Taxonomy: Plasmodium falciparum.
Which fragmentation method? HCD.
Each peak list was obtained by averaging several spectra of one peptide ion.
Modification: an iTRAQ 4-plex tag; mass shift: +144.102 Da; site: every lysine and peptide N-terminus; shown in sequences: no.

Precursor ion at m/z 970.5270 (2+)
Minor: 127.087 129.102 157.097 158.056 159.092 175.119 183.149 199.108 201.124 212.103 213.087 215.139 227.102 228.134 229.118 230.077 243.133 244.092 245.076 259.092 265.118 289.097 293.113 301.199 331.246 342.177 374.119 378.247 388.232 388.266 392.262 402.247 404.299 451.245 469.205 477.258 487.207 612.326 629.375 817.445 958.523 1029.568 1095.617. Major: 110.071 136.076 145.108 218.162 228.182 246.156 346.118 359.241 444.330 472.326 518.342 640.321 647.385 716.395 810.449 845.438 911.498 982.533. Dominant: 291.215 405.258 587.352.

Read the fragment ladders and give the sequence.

The precursor m/z of 970.5270 at charge 2+ translates to a neutral mass of 1939.039 Da.

y-ion series, C-terminus onward, starting at 19.018 (water plus a proton):
y1 291.215: +272.197 = K(+144.10)
y2 405.258: +114.043 = N
y3 518.342: +113.084 = L/I
y4 647.385: +129.043 = E
y5 810.449: +163.064 = Y
y6 911.498: +101.049 = T
y7 982.533: +71.035 = A
y8 1095.617: +113.084 = L/I
From the last y ion to the intact peptide (MH+): 844.43 = an unassigned stretch

Start at 1.007 (a proton) and follow the b series from the N-terminus:
b1 246.156: +245.149 = T with the terminal +144.10
b2 359.241: +113.085 = L/I
b3 472.326: +113.085 = L/I
b4 587.352: +115.026 = D
b5 716.395: +129.043 = E
b6 845.438: +129.043 = E
b7 958.523: +113.085 = L/I
b8 1029.568: +71.045 = A

The match is TLLDEEIATYELNK (calculated mass 1939.039 Da). Telling L from I takes more than these masses.

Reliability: confident
Identified fragments: immonium Y = 136.076; intact tag = 145.108; int. LD-CO = 201.124; int. EI-CO = 215.139; a1 = 218.162; int. LN = 228.134; int. LD = 229.118; int. EI = 243.133; int. DE = 245.076; b1 = 246.156; int. EE = 259.092; int. TY = 265.118; y1 = 291.215; int. YE = 293.113; a2 = 331.246; b2 = 359.241; int. DEE = 374.119; y2-NH3 = 388.232; y2 = 405.258; a3 = 444.330; b3 = 472.326; int. LDEE = 487.207; y3 = 518.342; b4 = 587.352; y4-H2O = 629.375; y4 = 647.385; b5 = 716.395; y5 = 810.449; a6 = 817.445; b6 = 845.438; y6 = 911.498; b7 = 958.523; y7 = 982.533; b8 = 1029.568; y8 = 1095.617